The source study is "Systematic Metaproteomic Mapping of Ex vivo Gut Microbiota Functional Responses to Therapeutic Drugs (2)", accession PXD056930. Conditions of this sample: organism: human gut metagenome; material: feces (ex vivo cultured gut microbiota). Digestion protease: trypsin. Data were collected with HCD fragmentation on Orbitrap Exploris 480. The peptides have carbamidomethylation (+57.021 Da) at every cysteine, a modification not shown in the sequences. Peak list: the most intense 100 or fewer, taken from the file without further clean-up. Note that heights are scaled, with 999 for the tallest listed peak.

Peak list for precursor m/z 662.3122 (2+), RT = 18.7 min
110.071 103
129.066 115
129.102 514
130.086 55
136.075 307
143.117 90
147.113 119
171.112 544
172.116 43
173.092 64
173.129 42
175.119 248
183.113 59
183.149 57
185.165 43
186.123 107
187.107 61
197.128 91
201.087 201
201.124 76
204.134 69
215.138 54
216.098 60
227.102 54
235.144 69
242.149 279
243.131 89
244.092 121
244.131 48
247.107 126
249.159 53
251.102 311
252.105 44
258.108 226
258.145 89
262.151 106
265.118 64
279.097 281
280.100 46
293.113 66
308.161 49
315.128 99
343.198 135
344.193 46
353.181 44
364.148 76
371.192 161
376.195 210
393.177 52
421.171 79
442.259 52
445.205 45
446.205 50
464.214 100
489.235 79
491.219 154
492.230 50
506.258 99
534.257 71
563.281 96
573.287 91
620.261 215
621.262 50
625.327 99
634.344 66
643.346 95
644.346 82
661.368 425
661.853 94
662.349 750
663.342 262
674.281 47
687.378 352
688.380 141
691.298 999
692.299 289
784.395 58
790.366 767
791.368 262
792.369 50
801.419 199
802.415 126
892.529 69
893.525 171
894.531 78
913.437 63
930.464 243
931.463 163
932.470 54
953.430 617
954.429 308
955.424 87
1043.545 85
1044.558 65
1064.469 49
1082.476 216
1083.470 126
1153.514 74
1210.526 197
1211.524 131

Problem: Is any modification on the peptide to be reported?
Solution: No modifications to list.

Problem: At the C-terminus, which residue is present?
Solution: R, that is, arginine.

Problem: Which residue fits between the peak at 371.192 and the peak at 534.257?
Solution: The gap amounts to 163.065; the matching residue is tyrosine (Y) at residue mass 163.063.

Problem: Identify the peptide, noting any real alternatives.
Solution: LGAEYVAEDNSR 99%

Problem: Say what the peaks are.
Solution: 175.119 y1; 262.151 y2; 376.195 y3; 491.219 y4; 620.261 y5; 691.298 y6; 790.366 y7; 953.430 y8; 1082.476 y9; 1153.514 y10; 1210.526 y11; 171.112 b2; 242.149 b3; 371.192 b4; 534.257 b5; 1064.469 y9-H2O; 353.181 b4-H2O; 143.117 a2; 343.198 a4; 506.258 a5; 129.066 GA internal; 173.092 AE-CO internal; 201.087 AE internal; 258.108 GAE internal; 265.118 EY-CO internal; 293.113 EY internal; 364.148 AEY internal; 421.171 GAEY internal; 136.075 Imm-Y; 172.116 b2 M+1; 621.262 y5 M+1; 692.299 y6 M+1; 791.368 y7 M+1; 792.369 y7 M+2; 954.429 y8 M+1; 955.424 y8 M+2; 1083.470 y9 M+1; 1211.524 y11 M+1